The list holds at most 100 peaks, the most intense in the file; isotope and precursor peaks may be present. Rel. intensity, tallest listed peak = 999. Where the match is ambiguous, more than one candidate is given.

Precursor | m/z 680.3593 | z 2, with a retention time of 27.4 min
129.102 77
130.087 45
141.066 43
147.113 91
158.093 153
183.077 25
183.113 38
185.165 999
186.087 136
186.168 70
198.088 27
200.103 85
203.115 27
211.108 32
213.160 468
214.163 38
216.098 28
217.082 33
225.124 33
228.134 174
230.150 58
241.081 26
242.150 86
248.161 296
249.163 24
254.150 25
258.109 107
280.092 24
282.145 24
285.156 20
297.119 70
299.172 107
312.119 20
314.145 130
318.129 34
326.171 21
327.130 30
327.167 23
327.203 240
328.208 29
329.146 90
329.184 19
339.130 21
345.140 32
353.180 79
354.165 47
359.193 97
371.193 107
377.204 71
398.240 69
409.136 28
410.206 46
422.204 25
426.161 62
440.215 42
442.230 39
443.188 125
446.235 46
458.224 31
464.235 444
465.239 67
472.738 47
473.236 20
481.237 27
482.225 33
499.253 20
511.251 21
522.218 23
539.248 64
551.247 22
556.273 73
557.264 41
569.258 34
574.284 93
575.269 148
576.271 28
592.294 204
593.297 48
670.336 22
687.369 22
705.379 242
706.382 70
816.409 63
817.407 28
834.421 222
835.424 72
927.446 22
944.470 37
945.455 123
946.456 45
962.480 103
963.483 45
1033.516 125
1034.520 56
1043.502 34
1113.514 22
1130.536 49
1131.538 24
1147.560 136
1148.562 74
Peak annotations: 147.113 -> y1, 248.161 -> y2, 377.204 -> y3, 464.235 -> y4, 592.294 -> y5, 705.379 -> y6, 834.421 -> y7, 962.480 -> y8, 1033.516 -> y9, 1147.560 -> y10, 574.284 -> y10²⁺, 213.160 -> b2, 327.203 -> b3, 398.240 -> b4, 129.102 -> y1-H2O, 130.087 -> y1-NH3, 230.150 -> y2-H2O, 359.193 -> y3-H2O, 575.269 -> y5-NH3, 687.369 -> y6-H2O, 816.409 -> y7-H2O, 944.470 -> y8-H2O, 945.455 -> y8-NH3, 472.738 -> y8-H2O²⁺, 1130.536 -> y10-NH3, 185.165 -> a2, 158.093 -> NA-CO internal, 186.087 -> NA internal, 198.088 -> QS-H2O internal, 200.103 -> AQ internal, 216.098 -> QS internal, 217.082 -> SE internal, 228.134 -> LN internal, 242.150 -> LQ internal, 258.109 -> QE internal, 299.172 -> LNA internal, 314.145 -> NAQ internal, 318.129 -> SET internal, 327.130 -> QSE-H2O internal, 329.146 -> AQE internal, 329.184 -> LQS internal, 345.140 -> QSE internal, 353.180 -> QEL-H2O internal, 371.193 -> QEL internal, 442.230 -> AQEL internal, 443.188 -> NAQE internal, 458.224 -> ELQS internal, 499.253 -> QELQ internal, 186.168 -> a2 isotope, 214.163 -> b2 isotope, 249.163 -> y2 isotope, 328.208 -> b3 isotope, 465.239 -> y4 isotope, 473.236 -> y8-H2O²⁺ isotope, 576.271 -> y5-NH3 isotope, 593.297 -> y5 isotope, 706.382 -> y6 isotope, 817.407 -> y7-H2O isotope, 835.424 -> y7 isotope, 946.456 -> y8-NH3 isotope, 963.483 -> y8 isotope, 1034.520 -> y9 isotope, 1131.538 -> y10-NH3 isotope, 1148.562 -> y10 isotope
Call: VLNAQELQSETK
Estimated confidence: firm
Could also be: none close
Calculated mass: 1358.7042 Da
Share of listed intensity explained: 85%
Bonds covered: 10 of 11
Precursor neutral mass: 1358.704 Da

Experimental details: Conditions of this sample: run type: standard. Precursors were fragmented using HCD. These are synthetic peptides, not a digest.